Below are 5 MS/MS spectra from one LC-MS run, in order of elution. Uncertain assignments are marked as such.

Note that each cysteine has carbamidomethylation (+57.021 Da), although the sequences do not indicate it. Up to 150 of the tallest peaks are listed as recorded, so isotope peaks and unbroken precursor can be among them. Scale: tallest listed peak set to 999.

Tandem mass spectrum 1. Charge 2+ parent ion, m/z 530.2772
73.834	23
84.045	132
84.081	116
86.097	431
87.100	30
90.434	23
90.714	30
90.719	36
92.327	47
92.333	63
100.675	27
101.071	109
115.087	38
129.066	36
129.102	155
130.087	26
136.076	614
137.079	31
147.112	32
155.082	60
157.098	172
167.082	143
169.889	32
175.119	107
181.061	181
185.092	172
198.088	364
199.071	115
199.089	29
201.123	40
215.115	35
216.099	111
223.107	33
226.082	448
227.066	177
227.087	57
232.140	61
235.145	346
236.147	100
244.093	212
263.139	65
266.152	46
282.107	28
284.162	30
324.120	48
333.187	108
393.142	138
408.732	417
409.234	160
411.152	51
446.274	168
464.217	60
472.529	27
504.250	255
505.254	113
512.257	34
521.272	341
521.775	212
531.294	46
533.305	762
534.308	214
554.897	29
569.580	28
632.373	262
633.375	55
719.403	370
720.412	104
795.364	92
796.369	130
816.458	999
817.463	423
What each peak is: 175.119 [y(1) +R] | 232.140 [y(2) +G] | 333.187 [y(3) +T] | 446.274 [y(4) +L] | 533.305 [y(5) +S] | 632.373 [y(6) +V] | 719.403 [y(7) +S] | 816.458 [y(8) +P] | 408.732 [y(8)++] | 244.093 [b(2) +QD] | 215.115 [y(2)-NH3] | 226.082 [b(2)-H2O] | 227.066 [b(2)-NH3] | 324.120 [b(3)-NH3] | 411.152 [b(4)-NH3] | 101.071 [a(1)] | 216.099 [a(2)] | 521.272 [prec-H2O++] | 157.098 [int PS-CO] | 167.082 [int PS-H2O] | 185.092 [int PS] | 201.123 [int SL] | 266.152 [int PSV-H2O] | 284.162 [int PSV] | 84.045 [Q-NH3 immonium] | 86.097 [L/I immonium] | 87.100 [L/I immonium iso1] | 227.087 [b(2)-H2O iso1] | 409.234 [y(8)++ iso1] | 521.775 [prec-H2O++ iso1] | 534.308 [y(5) iso1] | 633.375 [y(6) iso1] | 720.412 [y(7) iso1] | 817.463 [y(8) iso1]
Suggested sequence: QDPSVSLTGR
How sure: 99%
Modified residues: none | Theoretical neutral mass: 1058.5356 Da

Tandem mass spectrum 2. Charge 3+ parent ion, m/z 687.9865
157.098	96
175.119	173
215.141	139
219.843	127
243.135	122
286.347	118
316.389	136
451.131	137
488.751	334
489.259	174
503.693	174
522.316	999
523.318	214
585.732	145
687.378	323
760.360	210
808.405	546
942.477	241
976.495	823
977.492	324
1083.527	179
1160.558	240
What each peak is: 175.119 [y(1) +R] | 522.316 [y(4) +PLH] | 808.405 [y(8)] | 976.495 [y(10) +PA] | 488.751 [y(10)++] | 760.360 [y(15)++] | 243.135 [b(2) +LE] | 215.141 [a(2)] | 523.318 [y(4) iso1] | 977.492 [y(10) iso1]
Suggested sequence: LEDQGAQCPSPAGGGDPLHR
How sure: 90%
Modified residues: only the fixed ones | Theoretical neutral mass: 2060.9334 Da

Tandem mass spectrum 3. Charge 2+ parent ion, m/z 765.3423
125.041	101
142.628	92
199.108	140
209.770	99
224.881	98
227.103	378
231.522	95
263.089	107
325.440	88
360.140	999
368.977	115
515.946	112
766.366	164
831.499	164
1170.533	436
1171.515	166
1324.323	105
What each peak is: 263.089 [y(2) +ED] | 360.140 [y(3) +P] | 1170.533 [b(10)] | 199.108 [int TP] | 227.103 [int PE]
Suggested sequence: IYHGNCNTPIPED
How sure: 60%

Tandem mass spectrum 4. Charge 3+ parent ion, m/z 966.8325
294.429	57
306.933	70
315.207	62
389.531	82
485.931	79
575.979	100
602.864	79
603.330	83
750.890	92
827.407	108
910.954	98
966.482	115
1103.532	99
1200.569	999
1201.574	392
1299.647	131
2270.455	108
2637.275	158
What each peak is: 827.407 [y(7)] | 1103.532 [y(9) +FE] | 1200.569 [y(10) +P] | 1299.647 [y(11) +V] | 750.890 [b(14)++] | 603.330 [b(12)-H2O++] | 1201.574 [y(10) iso1]
Suggested sequence: NPTDKPVIGISTYNVVPFEAGQYFNK
How sure: 60%

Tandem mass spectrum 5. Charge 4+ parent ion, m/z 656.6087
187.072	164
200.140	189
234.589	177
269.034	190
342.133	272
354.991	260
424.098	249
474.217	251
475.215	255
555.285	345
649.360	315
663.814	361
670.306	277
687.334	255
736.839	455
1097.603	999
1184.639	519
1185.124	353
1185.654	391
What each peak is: 1097.603 [y(9)] | 1184.639 [y(10) +S] | 649.360 [y(11)++ +L] | 474.217 [b(5)] | 687.334 [b(7) +VN] | 555.285 [b(6)-H2O] | 670.306 [b(7)-NH3] | 342.133 [int PED]
Suggested sequence: LTGSDVNLVAENLLSPEDIVLFHK
How sure: 60%

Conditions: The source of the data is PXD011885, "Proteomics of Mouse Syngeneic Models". Species: Mus musculus. Lysis in 100 mM sodium carbonate; 20,000 g pellet as membrane fraction solubilised in RIPA; FASP digestion with trypsin/LysC; nano-LC C18 EASY-Spray column on Q Exactive, label-free (LFQ). Recorded for this sample: strain: F9; tumor type: teratocarcinoma; extract: membrane-enriched fraction. The proteins underwent trypsin digestion. The measurements used Q Exactive as the mass spectrometer and HCD for fragmentation.